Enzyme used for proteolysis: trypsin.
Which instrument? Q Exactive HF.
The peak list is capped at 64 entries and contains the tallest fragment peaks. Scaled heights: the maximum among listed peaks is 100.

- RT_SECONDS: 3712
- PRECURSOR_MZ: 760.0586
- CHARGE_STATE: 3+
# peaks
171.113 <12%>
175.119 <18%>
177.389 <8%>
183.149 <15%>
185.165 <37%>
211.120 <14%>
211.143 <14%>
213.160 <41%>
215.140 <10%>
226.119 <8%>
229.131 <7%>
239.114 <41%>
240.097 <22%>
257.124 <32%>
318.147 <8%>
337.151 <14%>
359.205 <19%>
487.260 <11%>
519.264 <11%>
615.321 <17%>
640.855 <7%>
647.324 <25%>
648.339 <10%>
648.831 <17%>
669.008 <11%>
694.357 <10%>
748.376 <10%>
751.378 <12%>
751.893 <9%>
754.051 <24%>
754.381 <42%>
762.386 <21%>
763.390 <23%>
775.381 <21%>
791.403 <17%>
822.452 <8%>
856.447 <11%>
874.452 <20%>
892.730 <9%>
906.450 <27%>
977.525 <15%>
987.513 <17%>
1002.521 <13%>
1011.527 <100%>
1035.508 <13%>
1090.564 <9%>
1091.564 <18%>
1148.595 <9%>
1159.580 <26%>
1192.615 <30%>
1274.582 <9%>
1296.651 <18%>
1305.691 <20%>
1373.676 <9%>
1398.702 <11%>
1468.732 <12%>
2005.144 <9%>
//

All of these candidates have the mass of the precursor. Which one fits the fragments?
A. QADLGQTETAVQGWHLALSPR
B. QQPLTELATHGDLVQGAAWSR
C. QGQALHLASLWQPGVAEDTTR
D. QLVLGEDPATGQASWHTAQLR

Pick B, QQPLTELATHGDLVQGAAWSR. Matched b and y ions stand at 2 for A, 13 for B, 2 for C and 2 for D.

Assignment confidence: 99%
Marked peaks:
ion	m/z
y1	175.12
y4	519.26
y6	647.32
y7	775.38
y8	874.45
y11	1159.58
y12	1296.65
y12^2	648.83
y14	1468.73
y15^2	791.40
y17^2	906.45
y19^2	1011.53
b2	257.12
y8-18	856.45
y19-18^2	1002.52
b2-18	239.11
b2-17	240.10
b3-17	337.15
b12-17	1274.58
b13-17^2	694.36
a2	229.13
p-18^3	754.05
p-17^3	754.38
internal-PL-28	183.15
internal-PL	211.14
internal-LT	215.14
internal-QP	226.12
Likely interfering peptide: LVITNTLFQQPSR, 2+, precursor 758.93. Ions: b2 213.16, y3 359.21, y4 487.26, y5 615.32, y6 762.39, y9 1090.56